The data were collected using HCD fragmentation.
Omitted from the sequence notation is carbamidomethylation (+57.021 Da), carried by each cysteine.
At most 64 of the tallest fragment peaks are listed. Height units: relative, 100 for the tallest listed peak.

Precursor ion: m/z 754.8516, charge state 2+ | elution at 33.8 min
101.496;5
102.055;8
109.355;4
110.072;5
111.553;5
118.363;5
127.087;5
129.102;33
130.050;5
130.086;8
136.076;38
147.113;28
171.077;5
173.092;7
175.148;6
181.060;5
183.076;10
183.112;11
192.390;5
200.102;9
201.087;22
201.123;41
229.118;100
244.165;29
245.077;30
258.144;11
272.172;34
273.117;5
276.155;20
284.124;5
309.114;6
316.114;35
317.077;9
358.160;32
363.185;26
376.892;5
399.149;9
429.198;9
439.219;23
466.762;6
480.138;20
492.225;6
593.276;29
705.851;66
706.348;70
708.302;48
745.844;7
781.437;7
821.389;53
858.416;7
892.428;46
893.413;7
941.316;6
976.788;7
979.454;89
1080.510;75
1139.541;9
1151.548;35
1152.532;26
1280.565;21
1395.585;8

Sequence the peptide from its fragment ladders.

The precursor's neutral mass is 1507.689 Da, given m/z 754.8516 and charge 2+.

From a start of water plus a proton (19.018), the y ions read from the C-terminal end:
y1 147.113: +128.095 = K
y2 276.155: +129.042 = E
y3 363.185: +87.030 = S
y4 492.225: +129.040 = E
y5 593.276: +101.051 = T
y6 708.302: +115.026 = D
y7 821.389: +113.087 = L/I
y8 892.428: +71.039 = A
y9 979.454: +87.026 = S
y10 1080.510: +101.056 = T
y11 1151.548: +71.038 = A
From: last y ion; to: whole peptide (MH+); difference: 357.15 = a gap that this step does not resolve

The b series goes from the N-terminus, and its starting value is a proton (1.007):
b2 229.118: +228.111 = a gap that could be D + L/I, or E + V, or M + P
b3 358.160: +129.042 = E
b4 429.198: +71.038 = A

The steps fix [gap 228.111]EATSALDTESEK, where a mass stands for residues that they leave open. L stands for leucine or isoleucine, which have the same mass.

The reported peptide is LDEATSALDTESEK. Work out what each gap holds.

- LD: calculated 228.111, observed 228.111
The peptide's calculated mass is 1507.689 Da.

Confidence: 0.99
Fragment assignments: 102.06 [imm(E)], 129.10 [y1-H2O], 130.09 [y1-NH3], 147.11 [y1], 173.09 [internal-AT], 183.08 [internal-EA-H2O], 201.09 [internal-EA], 201.12 [a2], 229.12 [b2], 245.08 [internal-DE], 258.14 [y2-H2O], 276.16 [y2], 316.11 [internal-DEA], 358.16 [b3], 363.19 [y3], 429.20 [b4], 492.23 [y4], 593.28 [y5], 708.30 [y6], 745.84 [precursor-H2O++], 821.39 [y7], 892.43 [y8], 979.45 [y9], 1080.51 [y10], 1151.55 [y11], 1280.57 [y12]